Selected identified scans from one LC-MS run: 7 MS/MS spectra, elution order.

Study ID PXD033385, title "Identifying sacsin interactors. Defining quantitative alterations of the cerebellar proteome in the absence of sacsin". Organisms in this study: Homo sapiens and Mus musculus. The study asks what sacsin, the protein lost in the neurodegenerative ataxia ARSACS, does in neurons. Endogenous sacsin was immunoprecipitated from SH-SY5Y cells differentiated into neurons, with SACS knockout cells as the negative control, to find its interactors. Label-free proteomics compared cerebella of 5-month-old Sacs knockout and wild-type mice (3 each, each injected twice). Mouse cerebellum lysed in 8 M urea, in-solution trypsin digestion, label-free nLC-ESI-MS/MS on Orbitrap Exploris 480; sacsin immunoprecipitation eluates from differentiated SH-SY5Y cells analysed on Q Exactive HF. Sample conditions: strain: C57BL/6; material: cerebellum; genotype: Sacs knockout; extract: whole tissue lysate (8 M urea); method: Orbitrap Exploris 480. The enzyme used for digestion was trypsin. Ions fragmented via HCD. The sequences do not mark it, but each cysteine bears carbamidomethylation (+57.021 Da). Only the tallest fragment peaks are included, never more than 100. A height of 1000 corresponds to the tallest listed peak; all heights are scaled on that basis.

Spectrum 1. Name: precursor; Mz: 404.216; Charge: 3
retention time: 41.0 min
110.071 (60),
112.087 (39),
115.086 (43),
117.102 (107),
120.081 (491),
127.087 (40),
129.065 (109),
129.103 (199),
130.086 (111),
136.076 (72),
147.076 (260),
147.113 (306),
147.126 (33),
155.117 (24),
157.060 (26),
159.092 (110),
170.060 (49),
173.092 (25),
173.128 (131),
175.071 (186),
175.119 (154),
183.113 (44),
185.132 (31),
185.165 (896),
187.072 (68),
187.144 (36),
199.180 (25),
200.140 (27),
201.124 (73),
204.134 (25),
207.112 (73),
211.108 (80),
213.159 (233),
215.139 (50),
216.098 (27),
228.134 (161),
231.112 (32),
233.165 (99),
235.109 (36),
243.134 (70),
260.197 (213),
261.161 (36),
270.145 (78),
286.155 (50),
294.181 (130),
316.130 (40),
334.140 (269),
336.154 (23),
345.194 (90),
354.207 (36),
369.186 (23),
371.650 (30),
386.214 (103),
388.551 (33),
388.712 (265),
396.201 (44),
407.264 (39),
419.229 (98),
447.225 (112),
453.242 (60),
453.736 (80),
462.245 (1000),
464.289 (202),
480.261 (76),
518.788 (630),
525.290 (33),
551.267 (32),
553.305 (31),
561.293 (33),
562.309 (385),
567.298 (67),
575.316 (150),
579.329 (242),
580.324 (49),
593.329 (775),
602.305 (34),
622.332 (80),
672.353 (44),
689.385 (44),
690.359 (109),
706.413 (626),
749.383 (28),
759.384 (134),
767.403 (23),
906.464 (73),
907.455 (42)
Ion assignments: 112.09 [imm(R-NH3)]; 120.08 [imm(F)]; 147.08 [a2+]; 157.06 [b2-H2O+]; 175.07 [b2+]; 175.12 [y1+]; 270.15 [b3-H2O+]; 345.19 [y6++]; 369.19 [y4-NH3+]; 386.21 [y4+]; 388.71 [y7++]; 453.24 [y8-H2O++]; 453.74 [y8-NH3++]; 462.25 [y8++]; 518.79 [y9++]; 525.29 [y5-NH3+]; 562.31 [y10++]; 672.35 [y6-NH3+]; 689.39 [y6+]; 759.38 [y7-NH3+]; 906.46 [y8-NH3+]
Ranking:
1) SSIFSFRGPGR [0.99]
Mods: none; Matched intensity: 37%; Neutral mass: 1209.626 Da

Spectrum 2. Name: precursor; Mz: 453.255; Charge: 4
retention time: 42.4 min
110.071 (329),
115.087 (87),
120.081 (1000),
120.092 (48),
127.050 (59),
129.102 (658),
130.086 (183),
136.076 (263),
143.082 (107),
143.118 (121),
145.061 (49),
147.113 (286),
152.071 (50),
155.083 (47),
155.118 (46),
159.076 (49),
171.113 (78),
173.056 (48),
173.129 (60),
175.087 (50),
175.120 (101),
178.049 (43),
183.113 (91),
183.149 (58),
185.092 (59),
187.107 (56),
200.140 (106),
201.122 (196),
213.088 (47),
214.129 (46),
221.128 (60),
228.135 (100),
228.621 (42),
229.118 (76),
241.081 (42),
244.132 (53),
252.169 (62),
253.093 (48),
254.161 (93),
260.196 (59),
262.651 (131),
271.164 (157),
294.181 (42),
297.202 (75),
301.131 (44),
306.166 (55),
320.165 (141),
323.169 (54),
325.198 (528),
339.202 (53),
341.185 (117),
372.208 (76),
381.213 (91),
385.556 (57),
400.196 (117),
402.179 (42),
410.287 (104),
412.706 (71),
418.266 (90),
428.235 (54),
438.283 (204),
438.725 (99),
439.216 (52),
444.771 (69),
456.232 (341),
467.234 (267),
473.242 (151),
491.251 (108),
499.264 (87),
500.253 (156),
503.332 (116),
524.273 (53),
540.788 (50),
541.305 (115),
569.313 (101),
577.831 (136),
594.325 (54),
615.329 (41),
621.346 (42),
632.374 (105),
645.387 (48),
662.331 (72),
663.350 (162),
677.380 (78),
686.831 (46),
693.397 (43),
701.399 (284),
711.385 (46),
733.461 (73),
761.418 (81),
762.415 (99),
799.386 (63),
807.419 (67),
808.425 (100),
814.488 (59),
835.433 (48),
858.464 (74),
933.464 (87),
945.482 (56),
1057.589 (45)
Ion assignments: 129.10 [y1-H2O+]; 130.09 [y1-NH3+]; 147.11 [y1+]; 201.12 [y4-NH3++]; 214.13 [b2+]; 228.62 [b4++]; 260.20 [y2+]; 320.17 [b6-NH3++]; 385.56 [y10+++]; 418.27 [y4+]; 428.24 [a4+]; 456.23 [b4+]; 569.31 [b5+]; 577.83 [y10++]; 621.35 [y11++]; 701.40 [y6+]; 814.49 [y7+]
Ranking:
1) GRQNISPDKIPWSALK [0.99]
Mods: none; Matched intensity: 25%; Neutral mass: 1808.991 Da

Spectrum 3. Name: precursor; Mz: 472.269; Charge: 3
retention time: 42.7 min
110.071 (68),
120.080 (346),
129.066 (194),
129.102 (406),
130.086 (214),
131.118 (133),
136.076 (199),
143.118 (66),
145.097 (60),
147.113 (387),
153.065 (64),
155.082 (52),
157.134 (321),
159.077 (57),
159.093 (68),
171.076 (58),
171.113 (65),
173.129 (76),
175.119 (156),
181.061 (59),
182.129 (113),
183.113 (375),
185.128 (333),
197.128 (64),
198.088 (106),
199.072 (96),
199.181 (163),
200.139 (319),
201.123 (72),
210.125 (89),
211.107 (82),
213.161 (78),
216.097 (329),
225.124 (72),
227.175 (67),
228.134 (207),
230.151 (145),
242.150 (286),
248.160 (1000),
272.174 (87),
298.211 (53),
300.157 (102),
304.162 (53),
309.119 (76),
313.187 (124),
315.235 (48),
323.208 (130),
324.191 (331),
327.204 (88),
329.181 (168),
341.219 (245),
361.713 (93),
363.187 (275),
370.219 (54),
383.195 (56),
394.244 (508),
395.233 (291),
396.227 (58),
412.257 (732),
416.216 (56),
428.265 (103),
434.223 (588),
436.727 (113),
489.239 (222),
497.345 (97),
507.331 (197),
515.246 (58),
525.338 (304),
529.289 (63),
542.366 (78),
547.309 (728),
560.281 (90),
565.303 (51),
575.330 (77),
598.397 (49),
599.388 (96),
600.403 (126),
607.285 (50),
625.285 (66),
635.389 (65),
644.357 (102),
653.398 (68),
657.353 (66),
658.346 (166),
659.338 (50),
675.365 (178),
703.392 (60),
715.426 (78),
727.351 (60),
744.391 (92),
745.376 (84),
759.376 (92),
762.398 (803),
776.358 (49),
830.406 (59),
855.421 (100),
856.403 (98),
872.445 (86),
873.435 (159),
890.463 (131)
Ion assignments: 129.10 [y1-H2O+]; 130.09 [y1-NH3+]; 147.11 [y1+]; 157.13 [internal LA-CO]; 185.13 [internal LA]; 198.09 [internal QS-H2O]; 200.14 [a2+]; 210.13 [b2-H2O+]; 211.11 [b2-NH3+]; 213.16 [internal VL]; 216.10 [internal QS]; 228.13 [b2+]; 230.15 [y2-H2O+]; 242.15 [internal LQ]; 248.16 [y2+]; 298.21 [internal LAL]; 300.16 [internal LAD]; 313.19 [internal ALQ]; 323.21 [b3-H2O+]; 324.19 [b3-NH3+]; 329.18 [y6-H2O++]; 341.22 [b3+]; 363.19 [y3+]; 394.24 [b4-H2O+]; 395.23 [b4-NH3+]; 412.26 [b4+]; 416.22 [y4-H2O+]; 434.22 [y4+]; 436.73 [y8-H2O++]; 497.35 [a5+]; 507.33 [b5-H2O+]; 525.34 [b5+]; 547.31 [y5+]; 635.39 [b6-H2O+]; 653.40 [b6+]; 657.35 [y6-H2O+]; 658.35 [y6-NH3+]; 675.37 [y6+]; 744.39 [y7-H2O+]; 745.38 [y7-NH3+]; 762.40 [y7+]; 872.45 [y8-H2O+]; 873.44 [y8-NH3+]; 890.46 [y8+]
Ranking:
1) QVLALQSQLADTK [0.99]
Mods: none; Matched intensity: 68%; Neutral mass: 1413.785 Da

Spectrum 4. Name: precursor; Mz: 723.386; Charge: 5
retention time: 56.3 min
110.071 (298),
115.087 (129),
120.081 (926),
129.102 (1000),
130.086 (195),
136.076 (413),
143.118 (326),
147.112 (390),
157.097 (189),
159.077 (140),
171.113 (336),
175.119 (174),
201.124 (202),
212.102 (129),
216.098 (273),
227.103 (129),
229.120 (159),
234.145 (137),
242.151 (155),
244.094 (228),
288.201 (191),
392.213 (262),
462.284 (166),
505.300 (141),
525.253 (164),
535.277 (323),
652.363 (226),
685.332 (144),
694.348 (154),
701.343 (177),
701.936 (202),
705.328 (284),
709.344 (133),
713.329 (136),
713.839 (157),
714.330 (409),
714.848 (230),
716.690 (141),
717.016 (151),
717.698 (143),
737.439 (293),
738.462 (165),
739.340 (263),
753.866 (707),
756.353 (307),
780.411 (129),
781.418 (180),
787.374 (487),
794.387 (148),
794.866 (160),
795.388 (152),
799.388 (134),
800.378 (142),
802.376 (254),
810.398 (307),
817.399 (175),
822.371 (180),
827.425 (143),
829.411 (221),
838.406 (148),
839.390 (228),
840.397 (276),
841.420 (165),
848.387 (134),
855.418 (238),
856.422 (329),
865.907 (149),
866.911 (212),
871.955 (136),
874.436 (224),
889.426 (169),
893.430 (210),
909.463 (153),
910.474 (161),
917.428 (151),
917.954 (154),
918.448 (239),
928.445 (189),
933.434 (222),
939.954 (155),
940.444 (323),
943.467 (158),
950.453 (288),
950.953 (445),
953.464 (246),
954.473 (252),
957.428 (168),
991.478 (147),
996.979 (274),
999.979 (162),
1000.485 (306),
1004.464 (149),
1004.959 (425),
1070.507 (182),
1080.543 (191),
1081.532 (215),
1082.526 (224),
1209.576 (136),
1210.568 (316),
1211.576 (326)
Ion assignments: 120.08 [imm(F)]; 136.08 [imm(Y)]; 175.12 [y1+]; 242.15 [internal GAL]; 288.20 [y2+]; 694.35 [y5+]; 701.94 [b15++]; 705.33 [y11++]; 737.44 [b16++]; 738.46 [b8+]; 753.87 [y12++]; 810.40 [y13++]; 865.91 [y14-NH3++]; 874.44 [y14++]; 917.95 [y15++]; 918.45 [y15++ isotope]; 953.46 [y16++]; 996.98 [y17++]; 1070.51 [y18++]
Ranking:
1) GRGALLAVKPLGPTAAFSASQIPSEREDVQYDLR [0.90]
Mods: none; Matched intensity: 23%; Protein: Phosphatidylinositol 4-phosphate 5-kinase type-1 gamma (Pip5k1c, O70161); Taxon: Mus musculus; Neutral mass: 3611.894 Da

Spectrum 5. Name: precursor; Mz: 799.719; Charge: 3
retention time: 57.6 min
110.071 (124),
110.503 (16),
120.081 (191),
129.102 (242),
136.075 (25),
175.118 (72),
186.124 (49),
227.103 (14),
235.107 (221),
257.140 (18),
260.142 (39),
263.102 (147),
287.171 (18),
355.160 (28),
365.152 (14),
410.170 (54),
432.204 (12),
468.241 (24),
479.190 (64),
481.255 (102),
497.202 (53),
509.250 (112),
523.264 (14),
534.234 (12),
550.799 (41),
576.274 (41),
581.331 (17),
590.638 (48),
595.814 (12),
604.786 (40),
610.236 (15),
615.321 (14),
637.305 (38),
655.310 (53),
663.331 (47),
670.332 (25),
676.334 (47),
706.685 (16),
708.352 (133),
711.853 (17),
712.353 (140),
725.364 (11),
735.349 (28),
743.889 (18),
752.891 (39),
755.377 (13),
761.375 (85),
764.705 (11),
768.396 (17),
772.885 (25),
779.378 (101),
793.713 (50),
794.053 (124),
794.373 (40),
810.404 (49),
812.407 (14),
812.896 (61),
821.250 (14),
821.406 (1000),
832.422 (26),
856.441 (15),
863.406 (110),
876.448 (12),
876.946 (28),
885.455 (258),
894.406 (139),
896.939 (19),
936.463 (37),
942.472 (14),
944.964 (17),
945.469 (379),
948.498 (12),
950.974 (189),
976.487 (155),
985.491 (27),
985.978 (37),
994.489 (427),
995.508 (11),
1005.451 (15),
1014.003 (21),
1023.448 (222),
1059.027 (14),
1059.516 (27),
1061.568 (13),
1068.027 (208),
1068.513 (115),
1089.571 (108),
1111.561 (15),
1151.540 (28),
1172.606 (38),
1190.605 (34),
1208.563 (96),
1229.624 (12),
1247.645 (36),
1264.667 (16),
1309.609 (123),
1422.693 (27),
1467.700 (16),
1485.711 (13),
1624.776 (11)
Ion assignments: 120.08 [imm(F)]; 175.12 [y1+]; 227.10 [internal PE]; 235.11 [a2+]; 260.14 [internal MK]; 263.10 [b2+]; 410.17 [b3+]; 479.19 [b4-H2O+]; 497.20 [b4+]; 550.80 [y9++]; 610.24 [b5-H2O+]; 615.32 [y10++]; 663.33 [y16+++]; 708.35 [y11++]; 712.35 [y17+++]; 761.38 [y18+++]; 772.89 [y12++]; 793.71 [parent-H2O+++]; 794.05 [parent-H2O+++ isotope]; 812.41 [y13-H2O++]; 812.90 [y13-NH3++]; 821.41 [y13++]; 856.44 [y7-NH3+]; 876.45 [y14-H2O++]; 876.95 [y14-NH3++]; 885.46 [y14++]; 950.97 [y15++]; 985.49 [y16-H2O++]; 985.98 [y16-NH3++]; 994.49 [y16++]; 1059.03 [y17-H2O++]; 1059.52 [y17-NH3++]; 1068.03 [y17++]; 1229.62 [y10+]; 1624.78 [y13-NH3+]
Ranking:
1) DFFSMKPEWENLNQSNVRR [0.99]
Mods: none; Matched intensity: 54%; Neutral mass: 2396.135 Da

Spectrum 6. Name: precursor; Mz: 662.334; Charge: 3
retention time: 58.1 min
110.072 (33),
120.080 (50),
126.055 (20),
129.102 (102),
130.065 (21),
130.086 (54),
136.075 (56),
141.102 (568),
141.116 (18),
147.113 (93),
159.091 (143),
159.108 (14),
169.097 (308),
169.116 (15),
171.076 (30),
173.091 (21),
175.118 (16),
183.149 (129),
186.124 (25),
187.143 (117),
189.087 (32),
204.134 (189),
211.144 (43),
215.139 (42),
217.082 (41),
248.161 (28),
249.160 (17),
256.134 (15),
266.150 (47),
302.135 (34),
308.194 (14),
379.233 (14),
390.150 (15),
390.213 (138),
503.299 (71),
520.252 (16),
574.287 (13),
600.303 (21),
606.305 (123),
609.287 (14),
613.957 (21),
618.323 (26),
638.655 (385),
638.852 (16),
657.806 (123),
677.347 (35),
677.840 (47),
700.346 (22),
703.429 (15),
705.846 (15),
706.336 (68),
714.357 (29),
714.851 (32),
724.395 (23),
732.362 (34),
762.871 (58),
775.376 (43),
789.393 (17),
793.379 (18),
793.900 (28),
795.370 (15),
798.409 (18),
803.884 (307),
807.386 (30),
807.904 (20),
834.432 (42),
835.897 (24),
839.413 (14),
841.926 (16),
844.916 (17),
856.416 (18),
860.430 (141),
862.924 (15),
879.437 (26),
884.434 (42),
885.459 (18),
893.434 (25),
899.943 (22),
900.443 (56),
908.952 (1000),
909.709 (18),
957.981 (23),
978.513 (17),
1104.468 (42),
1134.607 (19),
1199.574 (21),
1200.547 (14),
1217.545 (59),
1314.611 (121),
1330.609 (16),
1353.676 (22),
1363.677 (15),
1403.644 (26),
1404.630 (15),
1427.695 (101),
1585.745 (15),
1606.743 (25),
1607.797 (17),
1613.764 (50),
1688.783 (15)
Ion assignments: 120.08 [imm(F)]; 129.10 [y1-H2O+]; 130.09 [y1-NH3+]; 141.10 [a2+]; 147.11 [y1+]; 159.09 [imm(W)]; 169.10 [b2+]; 183.15 [internal PL-CO]; 186.12 [y2-H2O+]; 204.13 [y2+]; 211.14 [internal PL]; 266.15 [b3+]; 308.19 [internal PPL]; 379.23 [b4+]; 390.21 [y3+]; 503.30 [y4+]; 606.31 [y16+++]; 618.32 [y5+]; 638.66 [y17+++]; 714.36 [y6-H2O+]; 732.36 [y6+]; 775.38 [y13++]; 789.39 [b15-H2O++]; 795.37 [y14-NH3++]; 803.88 [y14++]; 860.43 [y15++]; 879.44 [y7+]; 899.94 [y16-H2O++]; 900.44 [y16-NH3++]; 908.95 [y16++]; 978.51 [y8+]; 1134.61 [y9+]; 1363.68 [y11+]
Ranking:
1) APPLGGENDRVFNDLWGK [0.99]
Mods: none; Matched intensity: 67%; Protein: Nitric oxide synthase 1 (Nos1, Q9Z0J4); Taxon: Mus musculus; Neutral mass: 1983.980 Da

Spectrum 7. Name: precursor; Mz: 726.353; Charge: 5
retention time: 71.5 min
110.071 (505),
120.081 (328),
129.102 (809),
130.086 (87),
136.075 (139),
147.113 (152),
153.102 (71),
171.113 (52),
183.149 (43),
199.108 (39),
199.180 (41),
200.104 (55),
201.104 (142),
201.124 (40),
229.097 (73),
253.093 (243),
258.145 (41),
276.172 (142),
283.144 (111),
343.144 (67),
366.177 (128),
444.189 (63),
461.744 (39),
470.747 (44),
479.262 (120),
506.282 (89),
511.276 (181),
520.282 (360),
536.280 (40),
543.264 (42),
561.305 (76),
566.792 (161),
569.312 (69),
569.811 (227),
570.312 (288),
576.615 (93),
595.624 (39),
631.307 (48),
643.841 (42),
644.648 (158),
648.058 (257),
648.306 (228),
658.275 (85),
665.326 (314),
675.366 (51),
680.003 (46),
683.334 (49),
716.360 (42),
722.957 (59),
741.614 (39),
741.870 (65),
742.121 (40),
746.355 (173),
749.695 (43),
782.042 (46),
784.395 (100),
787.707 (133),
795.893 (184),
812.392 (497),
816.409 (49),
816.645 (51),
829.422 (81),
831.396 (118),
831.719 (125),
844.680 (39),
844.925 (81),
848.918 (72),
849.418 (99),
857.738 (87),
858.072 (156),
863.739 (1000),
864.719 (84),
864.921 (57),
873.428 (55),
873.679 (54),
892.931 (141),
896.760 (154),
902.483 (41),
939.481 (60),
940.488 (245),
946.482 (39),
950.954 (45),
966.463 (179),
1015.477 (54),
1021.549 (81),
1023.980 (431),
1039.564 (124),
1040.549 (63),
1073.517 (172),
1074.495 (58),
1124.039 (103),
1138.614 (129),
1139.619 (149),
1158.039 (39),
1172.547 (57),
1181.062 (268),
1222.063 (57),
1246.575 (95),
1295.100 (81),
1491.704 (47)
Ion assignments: 110.07 [imm(H)]; 120.08 [imm(F)]; 129.10 [y1-H2O+]; 130.09 [y1-NH3+]; 147.11 [y1+]; 171.11 [internal IG]; 201.12 [internal TV]; 253.09 [b2+]; 258.15 [y2-H2O+]; 276.17 [internal FK]; 343.14 [internal PMN]; 366.18 [b3+]; 444.19 [internal PMNT]; 461.74 [b8-H2O++]; 470.75 [b8++]; 479.26 [b4+]; 511.28 [b9-H2O++]; 520.28 [b9++]; 536.28 [b5+]; 566.79 [y9++]; 576.62 [y14+++]; 595.62 [y15+++]; 631.31 [y10++]; 644.65 [y16+++]; 665.33 [b6+]; 675.37 [y6+]; 680.00 [b18+++]; 722.96 [parent-NH3^5]; 741.87 [b13++]; 746.36 [y12++]; 749.70 [y19+++]; 784.40 [a7+]; 787.71 [y20+++]; 795.89 [y13++]; 812.39 [b7+]; 831.40 [y21+++]; 848.92 [b15++]; 849.42 [b15++ isotope]; 863.74 [y22+++]; 892.93 [y15++]; 896.76 [y23+++]; 940.49 [b8+]; 946.48 [y8+]; 950.95 [b17++]; 966.46 [y16++]; 1015.48 [y17-NH3++]; 1021.55 [b9-H2O+]; 1023.98 [y17++]; 1039.56 [b9+]; 1073.52 [y18++]; 1124.04 [y19++]; 1172.55 [y20-NH3++]; 1181.06 [y20++]; 1246.58 [y21++]; 1295.10 [y22++]; 1491.70 [y12+]
Ranking:
1) HDIIGEFKVPMNTVDFGHVTEEWRDLQSAEK [0.99]
Mods: none; Matched intensity: 71%; Neutral mass: 3626.729 Da